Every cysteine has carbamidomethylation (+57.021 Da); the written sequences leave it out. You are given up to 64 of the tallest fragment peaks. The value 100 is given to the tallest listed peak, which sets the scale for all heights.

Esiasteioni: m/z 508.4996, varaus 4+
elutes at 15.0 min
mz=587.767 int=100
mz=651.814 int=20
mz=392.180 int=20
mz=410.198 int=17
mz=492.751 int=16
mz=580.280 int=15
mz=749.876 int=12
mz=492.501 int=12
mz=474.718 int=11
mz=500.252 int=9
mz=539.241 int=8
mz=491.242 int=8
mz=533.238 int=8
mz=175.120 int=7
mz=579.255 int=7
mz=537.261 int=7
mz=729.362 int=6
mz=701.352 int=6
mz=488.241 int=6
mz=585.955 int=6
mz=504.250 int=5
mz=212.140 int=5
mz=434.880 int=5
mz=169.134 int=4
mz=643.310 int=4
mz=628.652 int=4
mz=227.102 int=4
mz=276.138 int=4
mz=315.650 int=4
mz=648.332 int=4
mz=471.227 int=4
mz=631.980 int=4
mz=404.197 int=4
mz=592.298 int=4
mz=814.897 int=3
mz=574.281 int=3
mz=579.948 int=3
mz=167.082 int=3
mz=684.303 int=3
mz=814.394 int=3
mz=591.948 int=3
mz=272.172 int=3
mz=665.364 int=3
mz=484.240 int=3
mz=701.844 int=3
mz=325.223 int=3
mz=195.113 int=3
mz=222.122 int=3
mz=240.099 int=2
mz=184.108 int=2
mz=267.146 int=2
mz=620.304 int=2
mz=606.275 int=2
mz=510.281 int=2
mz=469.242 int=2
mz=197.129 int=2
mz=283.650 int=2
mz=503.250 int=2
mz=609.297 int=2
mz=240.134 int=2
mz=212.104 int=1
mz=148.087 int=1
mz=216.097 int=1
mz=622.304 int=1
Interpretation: M[+15.9949]KQEPVKPEEGRDMANR, almost certain
Mods: oxidation on M1 | Chemical formula: C82H139N27O29S2 | Error: +1.0 ppm | Bond coverage: 13 of 16 | Observed mass: 2029.969 Da | Order not shown by the fragments: G11-R12, M14-N16
Peak annotations:
ion	m/z
y1	175.120
y4	491.242
y5	606.275
y7^2	410.198
y8^2	474.718
y9^2	539.241
y10^2	587.767
y10^3	392.180
y11^2	651.814
y11^3	434.880
y12^2	701.352
y13^2	749.876
y13^3	500.252
y14^2	814.394
y15^3	585.955
y16^3	628.652
b2	276.138
b3	404.197
b4	533.238
b5^2	315.650
b6	729.362
y10-17^2	579.255
y11-17^2	643.310
b2-64	212.140
b6-64	665.364
b8-17^2	469.242
precursor-64^4	492.501
precursor-17^4	504.250
PV-28 internal	169.134
PV internal	197.129
EP internal	227.102
PVK internal	325.223
KPEE internal	484.240
precursor-64^4+i	492.751
y14^2+i	814.897

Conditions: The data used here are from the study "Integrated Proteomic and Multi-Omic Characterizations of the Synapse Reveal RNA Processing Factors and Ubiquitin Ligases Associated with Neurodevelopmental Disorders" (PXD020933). Species listed for the study: Homo sapiens and Mus musculus. Conditions of this sample: strain: hiPSC-derived induced neurons; material: induced neurons; time: 3 weeks; extract: postsynaptic density fraction. Digest: trypsin. Acquired on Q Exactive with HCD.